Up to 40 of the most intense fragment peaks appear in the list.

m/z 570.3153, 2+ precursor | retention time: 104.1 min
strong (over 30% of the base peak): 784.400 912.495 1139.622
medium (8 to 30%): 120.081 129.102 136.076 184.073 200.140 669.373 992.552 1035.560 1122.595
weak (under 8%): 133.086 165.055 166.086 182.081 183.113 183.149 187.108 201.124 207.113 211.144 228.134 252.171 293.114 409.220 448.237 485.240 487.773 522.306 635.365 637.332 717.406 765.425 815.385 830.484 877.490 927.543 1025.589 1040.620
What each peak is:
120.08 → imm. F
166.09 → y1
183.11 → internal IS-18
200.14 → a2
201.12 → internal IS
228.13 → b2
409.22 → y3
448.24 → y7-17^2+
487.77 → b8^2+
522.31 → y4
669.37 → y5
784.40 → y6
912.50 → y7
1025.59 → y8
1139.62 → parent
Candidate sequences:
1. NLKDFISRF (99%)
Modifications: none
Calculated monoisotopic mass: 1138.6135 Da
Intensity explained: 68%
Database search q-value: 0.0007
Stretches of unproven order: S7-R8

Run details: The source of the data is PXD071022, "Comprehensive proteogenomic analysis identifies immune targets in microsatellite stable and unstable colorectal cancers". Organism of origin: Homo sapiens. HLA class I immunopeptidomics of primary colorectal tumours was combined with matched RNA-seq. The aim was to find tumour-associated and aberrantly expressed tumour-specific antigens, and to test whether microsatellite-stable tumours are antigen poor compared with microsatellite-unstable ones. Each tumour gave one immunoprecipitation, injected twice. The sample: material: primary tumor tissue (colon); clinical group: colorectal adenocarcinoma; extract: HLA class I peptides (W6/32 immunoprecipitation). Which protease was used? None; the peptides were measured undigested. Analysis was carried out on Orbitrap Ascend.